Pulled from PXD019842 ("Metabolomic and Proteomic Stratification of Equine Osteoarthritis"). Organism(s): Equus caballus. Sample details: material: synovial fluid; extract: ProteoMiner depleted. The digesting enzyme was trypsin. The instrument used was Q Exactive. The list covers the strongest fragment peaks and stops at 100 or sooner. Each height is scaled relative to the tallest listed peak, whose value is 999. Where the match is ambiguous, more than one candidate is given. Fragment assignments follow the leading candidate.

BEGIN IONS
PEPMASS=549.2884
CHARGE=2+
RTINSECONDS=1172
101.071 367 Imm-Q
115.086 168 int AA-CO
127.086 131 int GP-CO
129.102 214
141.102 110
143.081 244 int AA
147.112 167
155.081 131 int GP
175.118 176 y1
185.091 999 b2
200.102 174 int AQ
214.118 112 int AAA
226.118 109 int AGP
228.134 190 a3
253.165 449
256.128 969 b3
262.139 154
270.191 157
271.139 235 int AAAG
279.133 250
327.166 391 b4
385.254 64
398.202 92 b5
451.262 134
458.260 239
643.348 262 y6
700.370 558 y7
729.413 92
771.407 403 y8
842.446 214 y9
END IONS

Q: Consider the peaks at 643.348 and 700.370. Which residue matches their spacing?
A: gap=57.022; residue=glycine (G); residue mass=57.021

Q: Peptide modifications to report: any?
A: Yes, the peptide has acetylation on the N-terminus.

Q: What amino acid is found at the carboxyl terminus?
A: R, that is, arginine.

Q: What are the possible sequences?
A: (ac)-AAAAAGPATAQR 99%